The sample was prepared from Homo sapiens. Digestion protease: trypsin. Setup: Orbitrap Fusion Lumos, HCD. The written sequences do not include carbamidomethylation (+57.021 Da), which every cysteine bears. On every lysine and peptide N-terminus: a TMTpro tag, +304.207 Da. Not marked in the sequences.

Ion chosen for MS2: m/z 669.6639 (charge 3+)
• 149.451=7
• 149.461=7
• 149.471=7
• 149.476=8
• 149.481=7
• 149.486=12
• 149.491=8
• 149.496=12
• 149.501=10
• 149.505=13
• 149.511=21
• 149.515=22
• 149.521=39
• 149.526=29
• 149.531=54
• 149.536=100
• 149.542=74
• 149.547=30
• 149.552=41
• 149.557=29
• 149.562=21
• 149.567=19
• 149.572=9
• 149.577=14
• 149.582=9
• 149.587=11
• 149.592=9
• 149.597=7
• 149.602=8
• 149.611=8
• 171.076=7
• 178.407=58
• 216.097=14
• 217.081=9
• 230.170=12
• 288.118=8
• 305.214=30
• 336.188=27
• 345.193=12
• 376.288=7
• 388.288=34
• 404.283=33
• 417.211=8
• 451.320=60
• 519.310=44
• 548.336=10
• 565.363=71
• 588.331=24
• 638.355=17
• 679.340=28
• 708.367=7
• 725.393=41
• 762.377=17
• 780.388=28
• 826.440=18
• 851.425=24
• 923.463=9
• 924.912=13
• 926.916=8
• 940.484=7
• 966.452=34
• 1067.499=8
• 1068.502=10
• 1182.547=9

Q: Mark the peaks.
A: 451.320 y1+, 565.363 y2+, 725.393 y3+, 826.440 y4+, 940.484 y5+, 404.283 b1+, 519.310 b2+, 679.340 b3+, 780.388 b4+, 851.425 b5+, 966.452 b6+, 1067.499 b7+, 548.336 y2-NH3+, 708.367 y3-NH3+, 923.463 y5-NH3+, 762.377 b4-H2O+, 376.288 a1+, 288.118 int TAN(+0.98), 305.214 intact tag, 1068.502 b7+ 13C

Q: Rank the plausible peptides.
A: VDCTAN(+0.98)TNTCNK (99%)

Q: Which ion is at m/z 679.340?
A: Assignment for m/z 679.340: b3+, i.e. the first 3 residues (VDC), charge 1+.